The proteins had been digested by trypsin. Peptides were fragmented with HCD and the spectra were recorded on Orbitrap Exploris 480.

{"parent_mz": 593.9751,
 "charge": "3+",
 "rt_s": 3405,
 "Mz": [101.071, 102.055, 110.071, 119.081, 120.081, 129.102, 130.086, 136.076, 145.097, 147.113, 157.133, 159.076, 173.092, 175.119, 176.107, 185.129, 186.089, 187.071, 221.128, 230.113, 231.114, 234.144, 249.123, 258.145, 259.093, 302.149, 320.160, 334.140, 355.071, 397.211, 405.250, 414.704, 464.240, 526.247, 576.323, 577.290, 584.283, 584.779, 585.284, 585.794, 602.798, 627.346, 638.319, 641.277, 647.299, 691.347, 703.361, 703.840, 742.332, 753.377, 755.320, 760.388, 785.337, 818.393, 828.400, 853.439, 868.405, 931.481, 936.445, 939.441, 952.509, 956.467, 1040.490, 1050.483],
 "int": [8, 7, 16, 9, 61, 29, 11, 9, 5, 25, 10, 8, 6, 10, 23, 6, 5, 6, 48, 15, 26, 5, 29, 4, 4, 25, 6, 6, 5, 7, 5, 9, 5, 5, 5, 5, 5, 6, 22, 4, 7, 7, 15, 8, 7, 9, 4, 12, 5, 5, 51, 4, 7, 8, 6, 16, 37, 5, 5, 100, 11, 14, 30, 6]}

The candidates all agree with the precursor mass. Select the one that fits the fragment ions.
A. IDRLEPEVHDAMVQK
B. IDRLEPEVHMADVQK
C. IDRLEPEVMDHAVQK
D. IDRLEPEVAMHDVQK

The answer is A. Matched b and y ion counts: 14 for A, 11 for B, 10 for C and 10 for D.

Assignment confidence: near certain
Ion assignments: Q immonium at 101.071 | E immonium at 102.055 | H immonium at 110.071 | y1-H2O+ at 129.102 | y1-NH3+ at 130.086 | y1+ at 147.113 | y2-NH3+ at 258.145 | y7++ at 414.704 | y8++ at 464.240 | y5+ at 576.323 | y10++ at 577.290 | b10++ at 602.798 | b5+ at 627.346 | b11++ at 638.319 | y6+ at 691.347 | b12++ at 703.840 | b13++ at 753.377 | y7+ at 828.400 | b7+ at 853.439 | b8+ at 952.509
Probably mixed in: FTAINDEYSK/2 at m/z 594.28, with y2+ at 234.144 | b2+ at 249.123 | b3+ at 320.160 | y3+ at 397.211 | y4+ at 526.247 | y5+ at 641.277 | y6+ at 755.320 | y7+ at 868.405 | y8+ at 939.441 | y9+ at 1040.490